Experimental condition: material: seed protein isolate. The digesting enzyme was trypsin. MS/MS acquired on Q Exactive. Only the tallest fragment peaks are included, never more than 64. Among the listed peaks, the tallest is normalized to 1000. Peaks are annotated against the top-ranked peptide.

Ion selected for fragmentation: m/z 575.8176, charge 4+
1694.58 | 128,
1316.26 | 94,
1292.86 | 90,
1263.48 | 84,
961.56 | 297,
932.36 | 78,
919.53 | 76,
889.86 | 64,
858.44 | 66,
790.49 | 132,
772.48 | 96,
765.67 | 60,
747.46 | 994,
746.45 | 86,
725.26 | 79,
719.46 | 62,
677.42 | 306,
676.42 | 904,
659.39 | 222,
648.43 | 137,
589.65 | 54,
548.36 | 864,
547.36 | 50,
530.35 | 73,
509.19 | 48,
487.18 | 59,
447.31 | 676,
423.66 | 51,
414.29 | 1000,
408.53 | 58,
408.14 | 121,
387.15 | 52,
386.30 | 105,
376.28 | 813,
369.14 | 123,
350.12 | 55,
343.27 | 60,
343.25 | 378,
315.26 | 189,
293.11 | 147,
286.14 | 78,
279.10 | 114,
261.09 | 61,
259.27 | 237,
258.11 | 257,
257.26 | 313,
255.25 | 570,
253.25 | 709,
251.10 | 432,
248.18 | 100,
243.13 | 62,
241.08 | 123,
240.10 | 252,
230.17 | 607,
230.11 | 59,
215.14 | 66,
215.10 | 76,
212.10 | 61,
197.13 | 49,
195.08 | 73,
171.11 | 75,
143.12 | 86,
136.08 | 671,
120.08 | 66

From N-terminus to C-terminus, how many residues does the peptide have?
The peptide has 16 residues.

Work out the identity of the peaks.
376.28 y1
447.31 y2
548.36 y3
790.49 y5
919.53 y6
343.25 b1
414.29 b2
676.42 b4
747.46 b5
961.56 b7
530.35 y3-H2O
659.39 y4-H2O
772.48 y5-H2O
315.26 a1
386.30 a2
648.43 a4
719.46 a5
143.12 internal VA-CO
171.11 internal VA
215.10 internal VD
215.14 internal EL-CO
230.11 internal EQ-CO
240.10 internal EQ-H2O
243.13 internal EL
251.10 internal DY-CO
258.11 internal EQ
279.10 internal DY
286.14 internal AVD
293.11 internal YE
369.14 internal EQE-H2O
387.15 internal EQE
408.14 internal DYE
136.08 imm. Y
230.17 whole tag

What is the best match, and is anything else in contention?
- (tmt)-LAYVAVDYEQELETAK(tmt) (99%)